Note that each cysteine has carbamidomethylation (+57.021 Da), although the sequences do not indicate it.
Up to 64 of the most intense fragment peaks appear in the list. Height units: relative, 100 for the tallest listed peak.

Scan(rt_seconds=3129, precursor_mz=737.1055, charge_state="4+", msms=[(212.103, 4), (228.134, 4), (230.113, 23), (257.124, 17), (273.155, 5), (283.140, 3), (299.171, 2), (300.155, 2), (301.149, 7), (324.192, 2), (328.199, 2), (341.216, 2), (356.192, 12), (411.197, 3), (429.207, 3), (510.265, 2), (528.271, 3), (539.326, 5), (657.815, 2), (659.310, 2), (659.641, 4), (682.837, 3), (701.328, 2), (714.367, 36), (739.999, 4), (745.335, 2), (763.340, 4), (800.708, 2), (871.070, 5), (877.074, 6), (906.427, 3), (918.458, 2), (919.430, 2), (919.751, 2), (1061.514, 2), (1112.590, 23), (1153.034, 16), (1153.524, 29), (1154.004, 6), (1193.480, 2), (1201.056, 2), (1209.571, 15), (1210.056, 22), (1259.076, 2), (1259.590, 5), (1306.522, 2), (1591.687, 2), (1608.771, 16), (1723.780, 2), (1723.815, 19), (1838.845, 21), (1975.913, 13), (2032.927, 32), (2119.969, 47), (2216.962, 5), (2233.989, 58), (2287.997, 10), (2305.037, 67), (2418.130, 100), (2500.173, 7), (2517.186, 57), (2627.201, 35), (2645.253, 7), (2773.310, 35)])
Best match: TAGAQVIANSGHDDMIHDAVLDYYGRR
Confidence in the match: high
PTMs: none | Molecular formula: C125H193N39O42S | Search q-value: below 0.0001 | Protein: Protein transport protein SEC13 (SMACR_00646, A0A8S8ZSZ9) | Protein positions: 2-28 | Protein's organism: Sordaria macrospora
Fragment ions: {"212.103": "b3-H2O", "228.134": "int QV", "230.113": "b3", "257.124": "int GAQ", "273.155": "a4", "283.140": "b4-H2O", "299.171": "int AQV", "301.149": "b4", "341.216": "int QVI", "356.192": "int GAQV", "411.197": "b5-H2O", "429.207": "b5", "510.265": "b6-H2O", "528.271": "b6", "659.310": "y16^3", "682.837": "y11^2", "714.367": "y5", "745.335": "y19^3", "1112.590": "y9", "1153.034": "y20^2", "1201.056": "y21-NH3^2", "1209.571": "y21^2", "1259.076": "y22^2", "1608.771": "y13", "1723.815": "y14", "1838.845": "y15", "1975.913": "y16", "2032.927": "y17", "2119.969": "y18", "2216.962": "y19-NH3", "2233.989": "y19", "2287.997": "y20-NH3", "2305.037": "y20", "2418.130": "y21", "2500.173": "y22-NH3", "2517.186": "y22", "2627.201": "y23-H2O", "2645.253": "y23", "2773.310": "y25"}

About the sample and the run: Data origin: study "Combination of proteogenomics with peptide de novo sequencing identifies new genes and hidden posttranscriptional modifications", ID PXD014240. The sample was prepared from Sordaria macrospora. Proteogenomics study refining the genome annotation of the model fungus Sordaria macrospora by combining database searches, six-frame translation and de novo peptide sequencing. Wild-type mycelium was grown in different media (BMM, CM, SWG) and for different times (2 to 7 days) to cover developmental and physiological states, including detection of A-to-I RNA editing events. Experimental condition: strain: R19027 (wild type); genotype: wild type; genome: PRJNA391581; material: mycelium; time: 7 days; medium: BMM liquid medium; method: trypsin digestion, pH 8. The sample was digested using trypsin.